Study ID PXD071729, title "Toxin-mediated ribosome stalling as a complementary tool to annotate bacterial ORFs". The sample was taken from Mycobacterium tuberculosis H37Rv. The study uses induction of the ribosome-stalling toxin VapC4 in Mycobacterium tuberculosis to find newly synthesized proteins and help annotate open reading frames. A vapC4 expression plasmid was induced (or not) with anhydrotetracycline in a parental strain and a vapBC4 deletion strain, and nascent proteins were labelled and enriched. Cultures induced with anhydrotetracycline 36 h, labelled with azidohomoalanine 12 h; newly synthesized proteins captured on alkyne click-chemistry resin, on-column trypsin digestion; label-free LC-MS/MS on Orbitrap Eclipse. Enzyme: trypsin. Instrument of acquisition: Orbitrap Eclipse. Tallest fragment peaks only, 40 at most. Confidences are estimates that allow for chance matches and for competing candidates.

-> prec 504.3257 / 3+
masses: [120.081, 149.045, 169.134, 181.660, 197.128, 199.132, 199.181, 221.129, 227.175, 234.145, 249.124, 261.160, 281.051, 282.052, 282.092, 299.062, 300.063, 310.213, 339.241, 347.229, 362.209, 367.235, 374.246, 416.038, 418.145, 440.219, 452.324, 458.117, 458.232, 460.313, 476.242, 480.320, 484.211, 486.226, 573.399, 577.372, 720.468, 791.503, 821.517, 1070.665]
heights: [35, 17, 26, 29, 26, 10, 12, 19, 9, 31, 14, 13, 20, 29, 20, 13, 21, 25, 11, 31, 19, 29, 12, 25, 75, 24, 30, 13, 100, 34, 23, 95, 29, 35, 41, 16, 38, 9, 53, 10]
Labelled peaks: 234.145 y2 +SK | 347.229 y3 +L | 460.313 y4 +L | 573.399 y5 +L | 720.468 y6 +F | 821.517 y7 +T | 197.128 b2 +PV | 310.213 b3 +I | 480.320 b5 +IG | 577.372 b6 +P | 791.503 b8 +IT | 1070.665 y10-H2O | 169.134 a2 | 452.324 a5 | 199.181 II-CO internal | 221.129 TF-CO internal | 227.175 II internal | 249.124 TF internal | 261.160 FL internal | 362.209 ITF internal | 374.246 FLL internal | 120.081 imm F
Candidate sequences:
1. PVIIGPITFLLLSK	confident
Mods: none
Molecular formula: C75H127N15O17
Monoisotopic mass: 1509.9534 Da
Precursor mass error: +1.2 ppm
Explained intensity: 53%
Bonds covered: 10 of 13
Measured neutral mass: 1509.955 Da
Stretches of unproven order: P1-V2, I4-G5, S13-K14